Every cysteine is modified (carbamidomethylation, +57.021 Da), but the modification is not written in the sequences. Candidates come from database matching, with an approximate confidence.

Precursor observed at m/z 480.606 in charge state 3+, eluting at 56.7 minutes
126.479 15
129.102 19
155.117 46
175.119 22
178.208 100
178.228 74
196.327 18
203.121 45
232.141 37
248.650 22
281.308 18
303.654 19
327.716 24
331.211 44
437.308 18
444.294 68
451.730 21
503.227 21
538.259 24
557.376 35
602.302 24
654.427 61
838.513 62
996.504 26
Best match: VMEK(+114.04)PSPLLVGR [secure]
Mods: a diglycine remnant of ubiquitin on K4
Monoisotopic mass: 1438.7966 Da
Matched intensity: 54%
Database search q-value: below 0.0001
Order not fixed by the main ion series: V1-K4, P5-S6
Fragment ions: 175.119 y1+; 203.121 a2+; 232.141 y2+; 327.716 y6++; 331.211 y3+; 444.294 y4+; 503.227 int MEK(+114.04); 557.376 y5+; 602.302 b4+; 654.427 y6+; 838.513 y8+; 996.504 b8+

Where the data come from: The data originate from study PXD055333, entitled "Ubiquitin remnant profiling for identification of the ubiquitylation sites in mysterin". The material is from Homo sapiens. Digest: trypsin. Mass spectrometer: Orbitrap Fusion Lumos. Fragmentation method: HCD.